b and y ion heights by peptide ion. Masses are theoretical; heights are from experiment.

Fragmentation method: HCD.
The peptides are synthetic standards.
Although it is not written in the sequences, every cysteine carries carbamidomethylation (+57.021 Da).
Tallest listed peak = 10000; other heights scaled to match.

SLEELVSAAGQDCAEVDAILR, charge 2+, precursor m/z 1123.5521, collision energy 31
175.119; 1256 [y1]
201.123; 1571 [b2]
288.203; 1744 [y2]
330.166; 1718 [b3]
401.287; 755 [y3]
459.209; 4141 [b4]
472.324; 3237 [y4]
572.293; 3481 [b5]
587.351; 1855 [y5]
671.361; 1616 [b6]
686.420; 1259 [y6]
744.859; 445 [y14^2]
758.393; 473 [b7]
815.462; 843 [y7]
829.430; 555 [b8]
886.499; 822 [y8]
900.467; 526 [b9]
1046.530; 2463 [y9]
1161.557; 2844 [y10]
1289.615; 1439 [y11]
1346.637; 10000 [y12]
1417.674; 8076 [y13]
1488.711; 3621 [y14]
1575.743; 8594 [y15]
1674.812; 2352 [y16]

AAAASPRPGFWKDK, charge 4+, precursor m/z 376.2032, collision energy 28
143.081; 6772 [b2]
147.113; 1464 [y1]
214.119; 573 [b3]
262.140; 2120 [y2]
288.661; 78 [y4^2]
362.195; 124 [y5^2]
377.542; 1058 [y9^3]
390.235; 677 [y3]
406.552; 999 [y10^3]
430.231; 188 [y11^3]
439.232; 123 [y7^2]
453.910; 128 [y12^3]
517.283; 301 [y8^2]
565.809; 8833 [y9^2]
576.314; 605 [y4]
609.325; 10000 [y10^2]
644.844; 8794 [y11^2]
680.362; 1759 [y12^2]
780.404; 90 [y6]
877.457; 649 [y7]

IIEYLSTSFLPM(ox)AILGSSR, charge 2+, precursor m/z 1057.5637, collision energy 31
175.119; 741 [y1]
227.175; 3162 [b2]
356.218; 4177 [b3]
406.204; 4524 [y4]
519.281; 6675 [b4]
519.289; 6675 [y5]
632.365; 1746 [b5]
632.373; 1746 [y6]
947.498; 10000 [y9]
1060.582; 3203 [y10]
1207.650; 2935 [y11]
1294.682; 3037 [y12]
1395.730; 2546 [y13]
1482.755; 5190 [b13]
1482.762; 5190 [y14]
1595.839; 1041 [b14]
1595.846; 1041 [y15]

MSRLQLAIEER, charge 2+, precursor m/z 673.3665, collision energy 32
175.119; 9355 [y1]
219.080; 673 [b2]
304.162; 10000 [y2]
375.181; 1771 [b3]
433.204; 1581 [y3]
488.265; 531 [b4]
546.288; 1105 [y4]
564.330; 375 [y9^2]
586.311; 361 [b10^2]
607.846; 446 [y10^2]
617.325; 2163 [y5]
730.409; 2388 [y6]
800.445; 2189 [b7]
858.468; 2524 [y7]
913.529; 1777 [b8]
971.552; 2961 [y8]
1042.571; 6011 [b9]
1171.614; 3140 [b10]

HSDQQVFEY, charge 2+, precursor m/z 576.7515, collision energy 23
182.081; 4092 [y1]
225.098; 58 [b2]
298.625; 732 [b5^2]
311.124; 1398 [y2]
340.125; 71 [b3]
348.159; 2803 [b6^2]
421.693; 1836 [b7^2]
458.192; 1626 [y3]
468.184; 329 [b4]
486.215; 594 [b8^2]
557.261; 158 [y4]
596.242; 2917 [b5]
685.319; 45 [y5]
695.311; 10000 [b6]
842.379; 6069 [b7]
971.422; 5493 [b8]

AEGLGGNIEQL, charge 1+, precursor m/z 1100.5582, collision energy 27
132.102; 65 [y1]
201.087; 269 [b2]
258.108; 1024 [b3]
260.160; 1406 [y2]
371.193; 1969 [b4]
389.203; 1339 [y3]
428.214; 561 [b5]
485.235; 1131 [b6]
502.287; 463 [y4]
599.278; 5986 [b7]
616.330; 504 [y5]
673.352; 557 [y6]
712.362; 10000 [b8]
730.373; 1885 [y7]
841.405; 5166 [b9]
843.457; 818 [y8]
900.479; 2925 [y9]
969.464; 4055 [b10]
1029.521; 335 [y10]

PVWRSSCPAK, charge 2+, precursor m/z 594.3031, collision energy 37
147.113; 6631 [y1]
197.128; 2827 [b2]
218.150; 2345 [y2]
315.203; 5962 [y3]
357.190; 337 [b6^2]
383.208; 501 [b3]
437.205; 4033 [b7^2]
475.233; 525 [y4]
485.732; 891 [b8^2]
496.243; 764 [y8^2]
521.250; 314 [b9^2]
539.309; 1100 [b4]
545.777; 829 [y9^2]
562.265; 538 [y5]
626.341; 534 [b5]
649.297; 2869 [y6]
713.373; 1779 [b6]
805.398; 930 [y7]
873.404; 10000 [b7]
970.456; 477 [b8]
991.478; 5630 [y8]
1041.493; 3010 [b9]
1090.546; 2568 [y9]

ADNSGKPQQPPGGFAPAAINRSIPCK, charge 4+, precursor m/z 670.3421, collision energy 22
187.071; 511 [b2]
301.114; 172 [b3]
388.146; 320 [b4]
399.691; 114 [b8^2]
404.196; 265 [y3]
409.561; 65 [y11^3]
445.168; 51 [b5]
463.720; 1106 [b9^2]
512.246; 540 [b10^2]
552.628; 289 [y16^3]
560.773; 80 [b11^2]
573.263; 141 [b6]
584.979; 10000 [y17^3]
613.837; 412 [y11^2]
617.794; 40 [b13^2]
627.665; 74 [y18^3]
649.356; 222 [y12^2]
702.702; 284 [y20^3]
722.890; 123 [y13^2]
745.400; 169 [y21^3]
751.401; 183 [y14^2]
759.057; 122 [b23^3]
764.407; 820 [y22^3]
779.912; 446 [y15^2]
793.418; 732 [y23^3]
798.374; 298 [b8]
828.438; 2839 [y16^2]
831.432; 968 [y24^3]
869.775; 89 [y25^3]
874.456; 69 [y7]
876.964; 2495 [y17^2]
926.433; 2104 [b9]
1226.667; 44 [y11]

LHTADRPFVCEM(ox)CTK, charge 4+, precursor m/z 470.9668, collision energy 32
147.113; 3652 [y1]
248.160; 2209 [y2]
251.150; 10000 [b2]
278.117; 528 [y4^2]
347.685; 1025 [b6^2]
352.198; 1157 [b3]
396.212; 1268 [b7^2]
408.191; 4556 [y3]
469.746; 6865 [b8^2]
519.280; 2903 [b9^2]
555.227; 2365 [y4]
599.295; 1125 [b10^2]
684.269; 1753 [y5]
844.300; 724 [y6]

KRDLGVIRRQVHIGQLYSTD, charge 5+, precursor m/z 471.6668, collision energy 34
134.045; 4712 [y1]
200.619; 61 [b3^2]
235.092; 1042 [y2]
285.203; 102 [b2]
322.124; 61 [y3]
400.230; 345 [b3]
408.255; 194 [b10^3]
486.964; 1450 [b12^3]
524.658; 250 [b13^3]
543.666; 2201 [b14^3]
547.849; 93 [b9^2]
570.336; 65 [b5]
586.352; 10000 [b15^3]
624.046; 3833 [b16^3]
669.404; 525 [b6]
678.401; 708 [b17^3]
707.411; 128 [b18^3]
814.995; 69 [b14^2]
879.024; 148 [b15^2]